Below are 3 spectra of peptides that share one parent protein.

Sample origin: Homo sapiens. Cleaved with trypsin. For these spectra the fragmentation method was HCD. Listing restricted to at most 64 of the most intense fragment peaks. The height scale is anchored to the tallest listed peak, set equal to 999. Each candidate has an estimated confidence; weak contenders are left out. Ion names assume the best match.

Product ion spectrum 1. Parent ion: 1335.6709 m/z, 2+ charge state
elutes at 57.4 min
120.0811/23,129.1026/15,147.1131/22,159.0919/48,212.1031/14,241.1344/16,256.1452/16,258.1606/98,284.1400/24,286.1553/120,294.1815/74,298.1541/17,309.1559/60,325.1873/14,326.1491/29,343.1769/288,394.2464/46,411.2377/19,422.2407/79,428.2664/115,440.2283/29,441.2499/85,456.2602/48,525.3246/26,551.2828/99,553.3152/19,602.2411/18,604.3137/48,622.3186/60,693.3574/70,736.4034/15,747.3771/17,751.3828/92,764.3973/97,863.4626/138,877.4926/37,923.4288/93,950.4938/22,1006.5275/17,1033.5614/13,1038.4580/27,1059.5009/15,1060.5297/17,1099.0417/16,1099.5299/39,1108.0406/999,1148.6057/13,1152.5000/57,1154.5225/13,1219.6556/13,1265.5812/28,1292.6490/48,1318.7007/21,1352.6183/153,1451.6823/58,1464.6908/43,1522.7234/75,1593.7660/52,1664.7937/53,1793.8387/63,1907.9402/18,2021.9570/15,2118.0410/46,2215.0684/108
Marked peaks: {"1108.0406": "y20^2", "343.1769": "b3", "1352.6183": "y11", "286.1553": "b2", "428.2664": "a4", "2215.0684": "y20", "551.2828": "int PPNIE", "258.1606": "a2", "923.4288": "y7", "751.3828": "y5", "441.2499": "y3", "422.2407": "int LPPN", "1522.7234": "y13", "294.1815": "y2", "1793.8387": "y16", "309.1559": "int PPN", "622.3186": "int PPNIEA", "1451.6823": "y12", "1152.5000": "y9", "1664.7937": "y15", "1593.7660": "y14", "456.2602": "b4", "159.0919": "imm(W)", "604.3137": "y4", "1099.5299": "y20-NH3^2", "877.4926": "b8", "1265.5812": "y10", "1038.4580": "y8", "120.0811": "imm(F)", "147.1131": "y1", "553.3152": "b5", "1006.5275": "b9", "747.3771": "b7-NH3", "1099.0417": "y20-H2O^2", "129.1026": "y1-H2O", "325.1873": "int PNI", "212.1031": "int PN", "1219.6556": "b12", "1148.6057": "b11"}
Likeliest peptide: WVGLPPNIEAAAVSLNDGDFYFFK, 0.99

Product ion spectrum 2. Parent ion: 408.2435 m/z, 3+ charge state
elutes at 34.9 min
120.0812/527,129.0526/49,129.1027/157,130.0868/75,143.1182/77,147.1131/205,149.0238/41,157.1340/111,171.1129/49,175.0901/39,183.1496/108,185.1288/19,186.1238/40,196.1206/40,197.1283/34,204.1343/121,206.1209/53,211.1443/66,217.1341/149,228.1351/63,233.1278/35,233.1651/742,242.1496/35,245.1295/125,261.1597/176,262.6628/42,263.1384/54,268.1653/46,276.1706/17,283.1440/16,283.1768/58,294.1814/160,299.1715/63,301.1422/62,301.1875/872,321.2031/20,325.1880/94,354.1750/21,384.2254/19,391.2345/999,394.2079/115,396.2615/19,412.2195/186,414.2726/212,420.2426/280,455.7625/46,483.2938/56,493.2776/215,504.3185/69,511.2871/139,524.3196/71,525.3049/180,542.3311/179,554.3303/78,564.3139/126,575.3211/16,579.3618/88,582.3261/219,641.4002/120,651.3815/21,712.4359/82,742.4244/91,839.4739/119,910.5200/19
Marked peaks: {"301.1875": "y3", "582.3261": "b7", "493.2776": "b6-H2O", "414.2726": "y4", "147.1131": "y1", "412.2195": "b5", "525.3049": "y5-NH3", "542.3311": "y5", "129.1027": "y1-H2O", "511.2871": "b6", "564.3139": "b7-H2O", "204.1343": "y2", "641.4002": "y6", "394.2079": "b5-H2O", "183.1496": "a2", "325.1880": "b4", "712.4359": "y7", "554.3303": "y12-H2O^2", "143.1182": "int LG-CO", "130.0868": "y1-NH3", "211.1443": "b2", "299.1715": "int AVQ", "228.1351": "int VQ", "283.1768": "y3-H2O", "483.2938": "a6", "171.1129": "int LG", "268.1653": "b3", "186.1238": "y2-H2O", "242.1496": "int QL", "321.2031": "y6^2", "384.2254": "a5", "396.2615": "y4-H2O"}
Likeliest peptide: PLGGSVAVQLPGK, 0.99

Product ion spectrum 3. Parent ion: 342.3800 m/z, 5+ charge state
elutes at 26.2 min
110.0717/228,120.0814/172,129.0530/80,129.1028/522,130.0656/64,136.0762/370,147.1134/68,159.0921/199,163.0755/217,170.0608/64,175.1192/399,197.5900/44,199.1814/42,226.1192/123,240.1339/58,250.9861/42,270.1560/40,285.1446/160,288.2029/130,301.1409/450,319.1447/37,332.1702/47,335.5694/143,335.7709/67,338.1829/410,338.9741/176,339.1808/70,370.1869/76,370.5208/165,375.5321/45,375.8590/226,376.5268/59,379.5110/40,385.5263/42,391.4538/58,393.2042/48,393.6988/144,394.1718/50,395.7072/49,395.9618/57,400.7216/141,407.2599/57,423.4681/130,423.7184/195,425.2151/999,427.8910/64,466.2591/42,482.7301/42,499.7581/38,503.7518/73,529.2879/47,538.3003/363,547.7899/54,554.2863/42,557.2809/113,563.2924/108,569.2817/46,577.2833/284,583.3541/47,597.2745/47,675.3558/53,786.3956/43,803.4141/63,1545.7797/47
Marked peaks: {"425.2151": "y3", "338.1829": "y2", "175.1192": "y1", "136.0762": "imm(Y)", "538.3003": "y4", "577.2833": "b9-NH3^2", "110.0717": "imm(H)", "159.0921": "imm(W)", "338.9741": "p-NH3^5", "393.6988": "y6-NH3^2", "557.2809": "int YKQH", "803.4141": "y6", "547.7899": "y8^2", "675.3558": "y5", "393.2042": "y6-H2O^2", "597.2745": "b5-NH3", "786.3956": "y6-NH3", "466.2591": "y7^2"}
Likeliest peptide: QGNKWYKQHLSYR, 0.99

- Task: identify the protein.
  Matrix metalloproteinase-28 (MMP28, Q9H239).

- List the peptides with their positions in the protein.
  QGNKWYKQHLSYR (126-138), PLGGSVAVQLPGK (286-298), WVGLPPNIEAAAVSLNDGDFYFFK (366-389).

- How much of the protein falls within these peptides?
  Sequence coverage: 50/520 residues, 10%.